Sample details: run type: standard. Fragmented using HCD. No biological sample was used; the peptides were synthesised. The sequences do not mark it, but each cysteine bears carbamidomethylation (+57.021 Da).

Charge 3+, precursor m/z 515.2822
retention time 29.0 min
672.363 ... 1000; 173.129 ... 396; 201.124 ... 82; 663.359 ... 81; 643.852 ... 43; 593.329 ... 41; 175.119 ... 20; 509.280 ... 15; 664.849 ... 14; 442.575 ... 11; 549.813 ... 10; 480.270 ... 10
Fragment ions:
a2 173.129
y1 175.119
b2 201.124
prec-H2O 3+ 509.280
y8 2+ 549.813
y9 2+ 593.329
y10 2+ 643.852
y11-H2O 2+ 663.359
y11 2+ 672.363
Shortlist:
* SIGTSQIFLERHR (prob. 0.90)
Modifications: none; Formula: C67H110N22O20; Matched intensity: 98%; Bond coverage: 5 of 12